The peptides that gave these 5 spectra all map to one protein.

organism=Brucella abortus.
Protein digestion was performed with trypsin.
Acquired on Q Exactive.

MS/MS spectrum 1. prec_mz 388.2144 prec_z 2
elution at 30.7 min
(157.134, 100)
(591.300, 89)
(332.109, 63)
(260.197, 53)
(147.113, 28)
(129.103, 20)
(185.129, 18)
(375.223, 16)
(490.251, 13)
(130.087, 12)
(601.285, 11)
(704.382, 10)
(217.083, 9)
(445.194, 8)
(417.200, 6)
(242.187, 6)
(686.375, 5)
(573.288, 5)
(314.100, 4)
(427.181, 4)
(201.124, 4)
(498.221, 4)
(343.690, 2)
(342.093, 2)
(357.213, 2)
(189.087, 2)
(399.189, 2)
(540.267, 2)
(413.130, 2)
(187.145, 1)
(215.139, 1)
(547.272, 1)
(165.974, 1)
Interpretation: ALTDDLK, 99%
Peaks accounted for: [(147.113, "y1"), (260.197, "y2"), (375.223, "y3"), (490.251, "y4"), (591.300, "y5"), (704.382, "y6"), (185.129, "b2"), (129.103, "y1-H2O"), (130.087, "y1-NH3"), (242.187, "y2-H2O"), (357.213, "y3-H2O"), (573.288, "y5-H2O"), (686.375, "y6-H2O"), (343.690, "y6-H2O++"), (498.221, "b5-H2O"), (157.134, "a2"), (187.145, "internal-LT-CO"), (189.087, "internal-TD-CO"), (215.139, "internal-LT"), (217.083, "internal-TD"), (314.100, "internal-TDD-H2O"), (332.109, "internal-TDD"), (445.194, "internal-LTDD")]

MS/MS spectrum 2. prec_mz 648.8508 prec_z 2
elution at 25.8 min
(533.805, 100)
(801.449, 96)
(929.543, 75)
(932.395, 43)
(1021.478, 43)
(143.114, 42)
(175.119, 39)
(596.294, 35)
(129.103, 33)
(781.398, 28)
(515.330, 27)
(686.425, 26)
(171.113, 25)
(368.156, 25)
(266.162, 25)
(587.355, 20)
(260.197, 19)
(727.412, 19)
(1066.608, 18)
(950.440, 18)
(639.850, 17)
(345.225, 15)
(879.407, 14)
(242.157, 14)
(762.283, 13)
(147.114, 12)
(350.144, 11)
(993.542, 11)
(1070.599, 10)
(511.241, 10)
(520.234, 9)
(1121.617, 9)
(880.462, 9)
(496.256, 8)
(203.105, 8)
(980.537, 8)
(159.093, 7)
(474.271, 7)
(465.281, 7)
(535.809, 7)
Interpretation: TEHKDVLEGIR, 99%
Peaks accounted for: [(175.119, "y1"), (345.225, "y3"), (474.271, "y4"), (587.355, "y5"), (686.425, "y6"), (801.449, "y7"), (929.543, "y8"), (465.281, "y8++"), (1066.608, "y9"), (533.805, "y9++"), (368.156, "b3"), (496.256, "b4"), (350.144, "b3-H2O"), (203.105, "a2"), (639.850, "p-H2O++"), (171.113, "internal-GI"), (266.162, "internal-HK")]
Further peaks fit a co-eluting peptide: AAGVNRPDVLQR, charge 2, m/z 648.36; its peaks: y4 515.330, y6 727.412, b8 781.398, b9 880.462, b11 1121.617

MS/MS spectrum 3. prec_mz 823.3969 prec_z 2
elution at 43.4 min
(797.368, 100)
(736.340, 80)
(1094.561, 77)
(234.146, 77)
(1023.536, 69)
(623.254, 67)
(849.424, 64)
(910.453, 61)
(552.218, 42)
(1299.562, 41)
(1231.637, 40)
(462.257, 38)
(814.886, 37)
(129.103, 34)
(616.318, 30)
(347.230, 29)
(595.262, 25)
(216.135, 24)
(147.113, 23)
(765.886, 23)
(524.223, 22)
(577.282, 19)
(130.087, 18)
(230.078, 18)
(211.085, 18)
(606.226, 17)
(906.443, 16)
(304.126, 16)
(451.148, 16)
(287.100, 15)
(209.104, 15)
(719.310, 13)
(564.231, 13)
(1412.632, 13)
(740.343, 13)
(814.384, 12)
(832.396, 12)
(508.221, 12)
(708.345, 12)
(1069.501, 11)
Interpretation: DNGQHALIGYDDLSK, 99%
Peaks accounted for: [(147.113, "y1"), (234.146, "y2"), (347.230, "y3"), (462.257, "y4"), (577.282, "y5"), (740.343, "y6"), (797.368, "y7"), (910.453, "y8"), (1023.536, "y9"), (1094.561, "y10"), (1231.637, "y11"), (616.318, "y11++"), (765.886, "y14++"), (230.078, "b2"), (287.100, "b3"), (552.218, "b5"), (623.254, "b6"), (736.340, "b7"), (849.424, "b8"), (906.443, "b9"), (1069.501, "b10"), (1299.562, "b12"), (1412.632, "b13"), (129.103, "y1-H2O"), (130.087, "y1-NH3"), (216.135, "y2-H2O"), (606.226, "b6-NH3"), (719.310, "b7-NH3"), (832.396, "b8-NH3"), (524.223, "a5"), (595.262, "a6"), (708.345, "a7"), (814.384, "p-H2O++"), (814.886, "p-NH3++"), (209.104, "internal-HA"), (451.148, "internal-GYDD")]

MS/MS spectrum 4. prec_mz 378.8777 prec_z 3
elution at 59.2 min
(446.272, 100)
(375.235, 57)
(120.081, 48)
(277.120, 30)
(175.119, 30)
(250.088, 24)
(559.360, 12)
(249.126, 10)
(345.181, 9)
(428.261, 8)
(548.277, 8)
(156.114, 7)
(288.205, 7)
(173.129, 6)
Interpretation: FEEGLLASLR, 99%
Peaks accounted for: [(175.119, "y1"), (288.205, "y2"), (375.235, "y3"), (446.272, "y4"), (559.360, "y5"), (277.120, "b2"), (428.261, "y4-H2O"), (249.126, "a2"), (120.081, "imm F")]

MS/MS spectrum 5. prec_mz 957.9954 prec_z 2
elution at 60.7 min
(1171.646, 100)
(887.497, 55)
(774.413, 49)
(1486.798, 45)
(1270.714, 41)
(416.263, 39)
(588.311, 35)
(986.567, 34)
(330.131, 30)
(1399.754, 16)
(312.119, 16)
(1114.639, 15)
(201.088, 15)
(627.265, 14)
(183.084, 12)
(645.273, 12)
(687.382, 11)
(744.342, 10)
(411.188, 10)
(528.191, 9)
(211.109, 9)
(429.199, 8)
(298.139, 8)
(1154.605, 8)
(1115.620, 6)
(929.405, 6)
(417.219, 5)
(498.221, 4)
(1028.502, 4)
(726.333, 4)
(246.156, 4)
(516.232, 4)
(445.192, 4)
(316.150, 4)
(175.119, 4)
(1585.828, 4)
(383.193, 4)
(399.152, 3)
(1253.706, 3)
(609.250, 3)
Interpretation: EAEVSEVGQVLSVGDGIAR, 99%
Peaks accounted for: [(175.119, "y1"), (246.156, "y2"), (416.263, "y4"), (588.311, "y6"), (687.382, "y7"), (774.413, "y8"), (887.497, "y9"), (986.567, "y10"), (1171.646, "y12"), (1270.714, "y13"), (1399.754, "y14"), (1486.798, "y15"), (201.088, "b2"), (330.131, "b3"), (429.199, "b4"), (516.232, "b5"), (645.273, "b6"), (744.342, "b7"), (1028.502, "b10"), (312.119, "b3-H2O"), (411.188, "b4-H2O"), (498.221, "b5-H2O"), (627.265, "b6-H2O"), (726.333, "b7-H2O"), (298.139, "internal-EVS-H2O"), (316.150, "internal-EVS"), (445.192, "internal-EVSE")]

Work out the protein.
ATP synthase subunit alpha (atpA, Q57B86).

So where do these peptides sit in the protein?
EAEVSEVGQVLSVGDGIAR (22-40), DNGQHALIGYDDLSK (259-273), FEEGLLASLR (464-473), TEHKDVLEGIR (474-484), ALTDDLK (488-494).

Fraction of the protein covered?
That is 62 of 509 residues, so 12%.